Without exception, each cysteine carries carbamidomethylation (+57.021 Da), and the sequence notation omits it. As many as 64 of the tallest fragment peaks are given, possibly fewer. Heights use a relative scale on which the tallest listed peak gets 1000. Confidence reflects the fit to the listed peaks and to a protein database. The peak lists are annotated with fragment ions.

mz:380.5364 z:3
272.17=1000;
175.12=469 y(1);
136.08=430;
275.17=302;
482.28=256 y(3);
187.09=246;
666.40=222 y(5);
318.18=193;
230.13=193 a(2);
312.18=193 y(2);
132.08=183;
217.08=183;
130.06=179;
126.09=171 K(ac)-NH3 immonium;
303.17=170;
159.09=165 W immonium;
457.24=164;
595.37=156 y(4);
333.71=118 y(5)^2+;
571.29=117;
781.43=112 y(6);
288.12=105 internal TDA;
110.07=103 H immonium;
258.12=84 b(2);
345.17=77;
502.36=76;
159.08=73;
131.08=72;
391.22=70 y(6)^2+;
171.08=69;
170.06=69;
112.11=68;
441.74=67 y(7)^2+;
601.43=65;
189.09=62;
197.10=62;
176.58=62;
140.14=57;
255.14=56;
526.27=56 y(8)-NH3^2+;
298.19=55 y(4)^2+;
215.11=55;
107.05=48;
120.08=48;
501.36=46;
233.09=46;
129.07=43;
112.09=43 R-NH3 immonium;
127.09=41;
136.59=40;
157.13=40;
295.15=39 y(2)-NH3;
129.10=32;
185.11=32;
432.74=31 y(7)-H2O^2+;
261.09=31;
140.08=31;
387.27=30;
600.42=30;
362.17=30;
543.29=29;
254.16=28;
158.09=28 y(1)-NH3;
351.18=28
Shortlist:
1. AWTDALK(+42.01)HR - 99%
Modifications: acetylation on K7 | Chemical formula: C51H78N16O14 | Precursor mass error: -0.9 ppm | Explained intensity: 37% | Bond coverage: 7 of 8 | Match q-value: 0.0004 | From protein: Peptide hydrolase (SCO3610, Q9XAJ2) | Residues the ladder does not order: A1-W2

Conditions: Material from Streptomyces coelicolor was analysed. The sample: strain: M145; material: mycelium cells; medium: TSB with 50 mM glucose; time: log phase, 2 days. The digest was prepared with trypsin. Fragmentation was carried out by HCD, with Q Exactive HF-X as the instrument.